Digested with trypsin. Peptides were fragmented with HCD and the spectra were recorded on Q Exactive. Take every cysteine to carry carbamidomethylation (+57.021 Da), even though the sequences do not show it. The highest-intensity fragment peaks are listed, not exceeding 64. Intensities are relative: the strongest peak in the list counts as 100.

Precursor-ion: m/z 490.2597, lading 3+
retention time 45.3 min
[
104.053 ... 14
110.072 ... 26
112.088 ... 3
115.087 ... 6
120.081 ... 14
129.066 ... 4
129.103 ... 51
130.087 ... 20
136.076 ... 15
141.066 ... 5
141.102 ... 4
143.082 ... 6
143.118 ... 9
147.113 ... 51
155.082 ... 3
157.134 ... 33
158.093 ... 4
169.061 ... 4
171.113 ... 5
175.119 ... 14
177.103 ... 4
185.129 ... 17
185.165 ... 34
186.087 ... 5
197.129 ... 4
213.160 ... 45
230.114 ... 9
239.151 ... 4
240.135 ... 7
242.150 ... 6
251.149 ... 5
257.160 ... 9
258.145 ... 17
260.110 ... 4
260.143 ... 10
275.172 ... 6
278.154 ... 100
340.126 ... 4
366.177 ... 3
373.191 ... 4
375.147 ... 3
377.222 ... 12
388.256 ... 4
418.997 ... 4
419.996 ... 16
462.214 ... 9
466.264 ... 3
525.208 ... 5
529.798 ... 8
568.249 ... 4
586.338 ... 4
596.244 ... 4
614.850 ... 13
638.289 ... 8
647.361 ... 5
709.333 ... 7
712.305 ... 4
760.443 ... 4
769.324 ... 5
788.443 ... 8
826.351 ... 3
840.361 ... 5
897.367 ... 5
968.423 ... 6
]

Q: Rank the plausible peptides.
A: LAANSDHLMQIQK
Confidence in the match: confident

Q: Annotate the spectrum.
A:
m/z 104.053: imm(M)
m/z 110.072: imm(H)
m/z 129.103: y1-H2O
m/z 130.087: y1-NH3
m/z 147.113: y1
m/z 157.134: a2
m/z 185.129: b2
m/z 257.160: y2-H2O
m/z 258.145: y2-NH3
m/z 275.172: y2
m/z 340.126: int SDH
m/z 366.177: int DHL
m/z 373.191: int LMQ
m/z 388.256: y3
m/z 647.361: y5
m/z 709.333: b7
m/z 760.443: y6

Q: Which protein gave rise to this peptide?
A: Integrator complex subunit 13 (INTS13, Q9NVM9), residues 189 to 201.

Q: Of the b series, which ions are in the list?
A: b2 and b7.

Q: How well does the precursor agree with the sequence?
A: Theoretical m/z 490.2574; mass error +4.7 ppm.

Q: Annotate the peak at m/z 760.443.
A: m/z: 760.443 | Ion: y6 | Description: the last 6 residues (LMQIQK), charge 1+